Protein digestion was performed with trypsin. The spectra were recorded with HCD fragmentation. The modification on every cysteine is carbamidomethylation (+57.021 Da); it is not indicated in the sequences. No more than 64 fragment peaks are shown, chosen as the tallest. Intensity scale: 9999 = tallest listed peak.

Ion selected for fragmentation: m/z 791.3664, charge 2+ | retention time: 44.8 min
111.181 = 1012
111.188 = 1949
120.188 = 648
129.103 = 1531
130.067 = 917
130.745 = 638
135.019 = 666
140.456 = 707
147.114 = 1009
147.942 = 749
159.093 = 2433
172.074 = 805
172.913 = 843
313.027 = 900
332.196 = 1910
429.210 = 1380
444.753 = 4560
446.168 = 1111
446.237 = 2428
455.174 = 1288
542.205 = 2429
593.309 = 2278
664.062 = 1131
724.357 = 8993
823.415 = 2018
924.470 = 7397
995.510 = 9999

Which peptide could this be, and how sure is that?
GNDNWATVMFNGQK - 0.99

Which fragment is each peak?
995.510 y9
724.357 y6
924.470 y8
159.093 Imm-W
446.237 y4
593.309 y5
823.415 y7
332.196 y3
129.103 y1-H2O
429.210 y4-NH3
147.114 y1
172.074 b2

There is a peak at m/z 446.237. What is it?
Identity of m/z 446.237: y4 - the last 4 residues (NGQK), charge 1+.

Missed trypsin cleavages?
Missed cleavages: none.

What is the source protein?
Neutrophil cytosol factor 2 (NCF2, P19878), residues 273 to 286.